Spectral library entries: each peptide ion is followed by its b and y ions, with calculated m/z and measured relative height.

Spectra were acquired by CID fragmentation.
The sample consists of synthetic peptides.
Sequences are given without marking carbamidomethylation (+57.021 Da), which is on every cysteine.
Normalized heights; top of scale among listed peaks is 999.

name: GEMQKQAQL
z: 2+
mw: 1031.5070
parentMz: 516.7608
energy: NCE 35
mz: [187.071, 260.160, 318.112, 331.198, 358.208, 387.184, 423.729, 446.170, 451.213, 459.256, 488.250, 574.265, 587.351, 702.324, 715.410, 773.361, 846.450, 901.420]
height: [40, 170, 60, 50, 30, 90, 420, 120, 999, 90, 20, 80, 160, 110, 130, 380, 60, 80]
ion: ["b2", "y2", "b3", "y3", "y6++", "b7++", "y7++", "b4", "b8++", "y4", "y8++", "b5", "y5", "b6", "y6", "b7", "y7", "b8"]

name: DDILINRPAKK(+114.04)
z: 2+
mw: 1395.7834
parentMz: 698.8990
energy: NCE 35
mz: [231.061, 261.156, 344.145, 389.251, 414.246, 457.229, 460.288, 470.788, 527.330, 557.341, 570.313, 583.872, 641.385, 684.356, 713.442, 827.485, 840.457, 940.569, 1008.547, 1053.653, 1136.642]
height: [20, 160, 270, 80, 20, 170, 10, 150, 270, 270, 50, 999, 260, 10, 130, 549, 230, 380, 80, 130, 280]
ion: ["b2", "y1", "b3", "y2", "y6++", "b4", "y3", "y7++", "y8++", "y4", "b5", "y9++", "y10++", "b6", "y5", "y6", "b7", "y7", "b9", "y8", "b10"]

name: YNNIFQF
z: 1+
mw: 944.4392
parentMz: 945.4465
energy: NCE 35
mz: [278.114, 294.145, 392.156, 441.213, 505.241, 554.297, 652.309, 668.340, 780.367, 782.383]
height: [70, 30, 120, 120, 460, 70, 559, 110, 999, 30]
ion: ["b2", "y2", "b3", "y3", "b4", "y4", "b5", "y5", "b6", "y6"]

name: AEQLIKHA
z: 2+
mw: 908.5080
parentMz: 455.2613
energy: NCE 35
mz: [201.087, 227.114, 234.650, 329.146, 355.209, 410.737, 419.743, 442.230, 468.293, 555.314, 581.377, 683.409, 709.436, 838.478]
height: [370, 509, 20, 340, 709, 609, 999, 290, 290, 200, 430, 20, 260, 10]
ion: ["b2", "y2", "y4++", "b3", "y3", "b7++", "y7++", "b4", "y4", "b5", "y5", "b6", "y6", "y7"]

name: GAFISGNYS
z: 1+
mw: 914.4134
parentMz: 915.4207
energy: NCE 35
mz: [389.218, 476.250, 527.210, 533.272, 640.294, 647.315, 787.362, 810.378]
height: [24, 95, 285, 71, 380, 143, 214, 999]
ion: ["b4", "b5", "y5", "b6", "y6", "b7", "y7", "b8"]

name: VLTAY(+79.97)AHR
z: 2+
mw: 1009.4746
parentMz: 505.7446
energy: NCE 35
mz: [175.119, 213.160, 312.178, 313.626, 314.207, 349.145, 383.215, 385.245, 399.668, 456.210, 626.245, 628.274, 697.282, 699.311, 798.329, 836.370, 911.414]
height: [30, 210, 50, 20, 100, 20, 100, 20, 989, 220, 260, 40, 320, 30, 999, 70, 20]
ion: ["y1", "b2", "y2", "y4++", "b3", "y5++", "y3", "b4", "y6++", "y7++", "y4", "b5", "y5", "b6", "y6", "b7", "y7"]

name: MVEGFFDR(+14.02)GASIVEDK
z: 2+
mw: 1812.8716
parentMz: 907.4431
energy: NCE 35
mz: [262.140, 360.159, 391.182, 417.180, 490.251, 494.775, 562.763, 564.249, 603.335, 606.279, 625.822, 662.821, 690.367, 699.357, 711.317, 712.356, 727.867, 761.404, 776.877, 792.389, 818.425, 826.344, 834.390, 841.923, 988.542, 996.461, 1053.482, 1103.569, 1124.519, 1211.551, 1250.638, 1324.635, 1397.706, 1423.704, 1454.727, 1552.746, 1583.770, 1667.773]
height: [100, 30, 130, 20, 270, 50, 20, 50, 80, 40, 10, 30, 170, 70, 40, 50, 999, 40, 30, 370, 170, 160, 60, 80, 569, 110, 30, 80, 300, 170, 120, 549, 40, 619, 50, 539, 50, 330]
ion: ["y2", "b3", "y3", "b4", "y4", "y9++", "b10++", "b5", "y5", "b11++", "y11++", "b12++", "y6", "y12++", "b6", "b13++", "y13++", "y7", "b14++", "y14++", "y8", "b7", "b15++", "y15++", "y9", "b8", "b9", "y10", "b10", "b11", "y11", "b12", "y12", "b13", "y13", "b14", "y14", "b15"]

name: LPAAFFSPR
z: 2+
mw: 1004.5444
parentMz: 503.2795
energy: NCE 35
mz: [211.144, 272.172, 282.181, 327.174, 353.218, 359.204, 398.211, 446.737, 506.272, 647.355, 653.341, 724.378, 795.415, 892.468]
height: [70, 40, 50, 20, 70, 100, 20, 999, 10, 60, 250, 150, 250, 40]
ion: ["b2", "y2", "b3", "y5++", "b4", "y3", "y7++", "y8++", "y4", "b6", "y5", "y6", "y7", "y8"]

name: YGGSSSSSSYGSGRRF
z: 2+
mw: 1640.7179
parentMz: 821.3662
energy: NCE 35
mz: [278.114, 322.187, 365.146, 452.178, 465.233, 478.288, 508.749, 535.310, 539.210, 552.265, 595.781, 622.342, 626.242, 639.297, 660.776, 679.363, 682.813, 711.324, 713.274, 738.827, 739.835, 800.306, 842.427, 929.459, 963.369, 1016.491, 1103.523, 1107.422, 1190.555, 1277.587, 1320.545]
height: [30, 110, 50, 30, 40, 30, 70, 40, 20, 80, 150, 40, 40, 150, 70, 80, 130, 230, 60, 999, 889, 230, 70, 60, 50, 40, 30, 20, 10, 20, 160]
ion: ["b3", "y2", "b4", "b5", "y8++", "y3", "y9++", "y4", "b6", "y10++", "y11++", "y5", "b7", "y12++", "b14++", "y6", "y13++", "y14++", "b8", "b15++", "y15++", "b9", "y7", "y8", "b10", "y9", "y10", "b12", "y11", "y12", "b14"]

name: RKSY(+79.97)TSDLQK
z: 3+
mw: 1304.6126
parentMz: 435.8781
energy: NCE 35
mz: [147.113, 194.631, 275.171, 285.203, 295.661, 308.136, 346.185, 358.660, 372.235, 388.255, 402.176, 459.689, 467.700, 503.282, 511.216, 516.232, 575.263, 580.261, 590.314, 615.265, 691.362, 716.313, 803.345, 918.372, 1031.456]
height: [130, 10, 30, 100, 30, 110, 50, 110, 80, 529, 90, 999, 10, 270, 50, 360, 50, 360, 230, 80, 120, 30, 20, 80, 50]
ion: ["y1", "y3++", "y2", "b2", "y5++", "b4++", "y6++", "b5++", "b3", "y3", "b6++", "b7++", "y7++", "y4", "y8++", "b8++", "y9++", "b9++", "y5", "b4", "y6", "b5", "b6", "b7", "b8"]

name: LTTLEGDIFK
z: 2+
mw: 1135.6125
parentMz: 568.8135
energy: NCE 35
mz: [215.139, 294.181, 407.265, 411.224, 429.271, 461.748, 512.271, 522.292, 558.313, 579.314, 708.356, 821.440, 843.446, 922.488, 990.514, 1023.536]
height: [207, 69, 69, 138, 69, 207, 69, 103, 138, 448, 655, 276, 34, 999, 34, 69]
ion: ["b2", "y2", "y3", "y7++", "b4", "y8++", "y9++", "y4", "b5", "y5", "y6", "y7", "b8", "y8", "b9", "y9"]

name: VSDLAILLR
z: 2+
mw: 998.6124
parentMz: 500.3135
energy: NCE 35
mz: [175.119, 187.108, 257.689, 288.203, 302.135, 349.750, 401.287, 407.263, 415.219, 450.779, 486.256, 514.371, 585.408, 599.340, 698.492, 712.424, 813.519, 825.508, 900.551]
height: [382, 185, 25, 740, 222, 49, 962, 99, 542, 160, 789, 999, 999, 567, 197, 469, 518, 185, 197]
ion: ["y1", "b2", "y4++", "y2", "b3", "y6++", "y3", "y7++", "b4", "y8++", "b5", "y4", "y5", "b6", "y6", "b7", "y7", "b8", "y8"]

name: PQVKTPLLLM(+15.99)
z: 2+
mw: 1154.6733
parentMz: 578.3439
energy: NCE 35
mz: [166.053, 226.119, 277.668, 279.137, 325.187, 326.195, 392.221, 439.279, 453.282, 495.821, 505.305, 529.818, 554.330, 602.358, 651.382, 703.406, 764.466, 831.501, 877.551, 930.569, 990.635]
height: [250, 285, 54, 571, 285, 71, 303, 161, 125, 999, 89, 125, 482, 518, 36, 125, 161, 250, 696, 518, 553]
ion: ["y1", "b2", "b5++", "y2", "b3", "b6++", "y3", "b8++", "b4", "b9++", "y4", "y9++", "b5", "y5", "b6", "y6", "b7", "y7", "b8", "y8", "b9"]

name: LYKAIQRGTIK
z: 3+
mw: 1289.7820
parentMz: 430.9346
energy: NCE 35
mz: [147.113, 277.155, 408.259, 418.266, 443.777, 476.287, 507.825, 516.303, 572.846, 589.371, 886.547]
height: [20, 50, 40, 10, 170, 10, 999, 50, 70, 220, 10]
ion: ["y1", "b2", "y7++", "y4", "y8++", "b4", "y9++", "b9++", "b10++", "b5", "y8"]